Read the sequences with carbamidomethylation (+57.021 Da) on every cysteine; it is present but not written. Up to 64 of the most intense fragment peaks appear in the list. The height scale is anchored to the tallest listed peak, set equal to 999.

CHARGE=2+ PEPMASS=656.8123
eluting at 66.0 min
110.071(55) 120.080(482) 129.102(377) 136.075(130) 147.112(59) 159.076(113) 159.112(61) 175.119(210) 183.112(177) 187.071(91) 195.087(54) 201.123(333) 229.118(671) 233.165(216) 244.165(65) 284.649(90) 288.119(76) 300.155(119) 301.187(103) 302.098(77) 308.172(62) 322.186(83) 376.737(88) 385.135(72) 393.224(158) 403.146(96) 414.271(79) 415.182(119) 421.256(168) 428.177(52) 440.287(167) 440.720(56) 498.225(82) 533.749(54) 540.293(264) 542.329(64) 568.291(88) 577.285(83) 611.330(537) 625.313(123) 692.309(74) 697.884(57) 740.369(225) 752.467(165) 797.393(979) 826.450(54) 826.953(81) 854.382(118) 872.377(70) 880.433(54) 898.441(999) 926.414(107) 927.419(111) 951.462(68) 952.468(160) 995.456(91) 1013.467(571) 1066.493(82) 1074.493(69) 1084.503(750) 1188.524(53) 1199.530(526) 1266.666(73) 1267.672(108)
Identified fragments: 175.119 y(1) | 322.186 y(2) | 393.224 y(3) | 540.293 y(4) | 611.330 y(5) | 740.369 y(6) | 797.393 y(7) | 898.441 y(8) | 1013.467 y(9) | 1084.503 y(10) | 1199.530 y(11) | 229.118 b(2) | 300.155 b(3) | 415.182 b(4) | 880.433 y(8)-18 | 440.720 y(8)-18^2 | 995.456 y(9)-18 | 1066.493 y(10)-18 | 533.749 y(10)-18^2 | 201.123 a(2) | 159.076 internal TG | 187.071 internal DA | 288.119 internal ADT | 302.098 internal DAD | 403.146 internal DADT | 120.080 immonium F
Shortlist:
- IDADTGEAFAFR (confidence 99%)
PTMs: none; Molecular formula: C58H85N15O20; Calculated monoisotopic mass: 1311.6095 Da; Precursor mass error: +0.4 ppm; Matched intensity: 67%; Order not shown by the fragments: none
Further peaks fit a co-eluting peptide: HGLIM(+15.99)GCSVTGVKPASGDSPLQLGPK, charge 4, m/z 656.34; its peaks: 147.112 y(1) | 195.087 b(2) | 244.165 y(2) | 301.187 y(3) | 308.172 b(3) | 414.271 y(4) | 421.256 b(4) | 542.329 y(5) | 568.291 b(5) | 625.313 b(6) | 752.467 y(7) | 872.377 b(8) | 1266.666 y(13)

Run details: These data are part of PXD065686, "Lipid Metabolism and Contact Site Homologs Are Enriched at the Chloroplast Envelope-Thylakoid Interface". The sample under study is from Lathyrus oleraceus. Recorded for this sample: material: chloroplast membrane fraction; extract: sucrose gradient membrane fraction, in-gel tryptic digest. Digestion protease: trypsin. Spectrometer: Orbitrap Eclipse.